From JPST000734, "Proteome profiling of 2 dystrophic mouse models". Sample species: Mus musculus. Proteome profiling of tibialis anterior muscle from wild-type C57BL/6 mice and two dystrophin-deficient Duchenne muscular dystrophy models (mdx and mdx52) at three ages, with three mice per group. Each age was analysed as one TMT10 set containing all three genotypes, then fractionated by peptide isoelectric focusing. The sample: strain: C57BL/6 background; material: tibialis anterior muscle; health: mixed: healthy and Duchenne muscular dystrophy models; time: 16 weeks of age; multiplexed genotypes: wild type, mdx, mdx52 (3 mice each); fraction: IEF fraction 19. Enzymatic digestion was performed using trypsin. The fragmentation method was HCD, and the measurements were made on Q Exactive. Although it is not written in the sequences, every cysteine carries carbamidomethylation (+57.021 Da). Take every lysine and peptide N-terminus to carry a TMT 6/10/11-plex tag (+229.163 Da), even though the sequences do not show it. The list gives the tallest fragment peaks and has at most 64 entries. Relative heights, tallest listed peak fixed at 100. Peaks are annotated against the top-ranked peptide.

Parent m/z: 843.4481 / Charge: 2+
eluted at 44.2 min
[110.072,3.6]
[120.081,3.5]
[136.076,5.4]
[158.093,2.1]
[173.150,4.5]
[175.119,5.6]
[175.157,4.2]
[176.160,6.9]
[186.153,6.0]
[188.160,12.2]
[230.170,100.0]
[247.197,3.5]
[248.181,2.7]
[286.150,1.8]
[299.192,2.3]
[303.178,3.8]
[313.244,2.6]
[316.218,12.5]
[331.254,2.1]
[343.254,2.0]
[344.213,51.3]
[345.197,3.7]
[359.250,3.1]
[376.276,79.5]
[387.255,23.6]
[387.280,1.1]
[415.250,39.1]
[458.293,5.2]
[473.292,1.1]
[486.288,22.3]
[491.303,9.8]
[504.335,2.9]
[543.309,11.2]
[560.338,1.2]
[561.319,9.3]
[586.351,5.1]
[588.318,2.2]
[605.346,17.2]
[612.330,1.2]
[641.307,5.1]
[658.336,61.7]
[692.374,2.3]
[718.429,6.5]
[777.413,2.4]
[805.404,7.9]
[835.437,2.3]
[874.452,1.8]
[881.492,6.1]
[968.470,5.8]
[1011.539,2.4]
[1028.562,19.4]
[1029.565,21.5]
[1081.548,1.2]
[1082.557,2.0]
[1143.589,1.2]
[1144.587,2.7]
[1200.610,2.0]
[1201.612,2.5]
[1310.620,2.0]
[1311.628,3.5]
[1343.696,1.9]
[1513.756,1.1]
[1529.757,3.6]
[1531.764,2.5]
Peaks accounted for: {"230.170": "intact tag", "376.276": "y1", "658.336": "b5", "344.213": "b1", "415.250": "b2", "387.255": "a2", "486.288": "b3", "1029.565": "y6 isotope", "1028.562": "y6", "605.346": "y3", "316.218": "a1", "543.309": "b4", "491.303": "y2", "805.404": "b6", "718.429": "y4", "881.492": "y5", "968.470": "b7", "136.076": "Imm-Y", "458.293": "a3", "641.307": "b5-NH3", "120.081": "Imm-F", "359.250": "y1-NH3", "1201.612": "y8 isotope", "1011.539": "y6-NH3", "777.413": "a6", "588.318": "y3-NH3", "1310.620": "b10", "1200.610": "y8", "1143.589": "y7", "1081.548": "b8", "473.292": "y2-H2O"}
Suggested sequence: NAAGN[Deamidated]FYINDK (0.99)
Mods: deamidation on N5; Formula: C70[13C]8H118N16[15N]2O23; Precursor error: -0.6 ppm; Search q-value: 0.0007; Source protein: Delta-1-pyrroline-5-carboxylate dehydrogenase, mitochondrial (Aldh4a1, Q8CHT0); Location: 498-508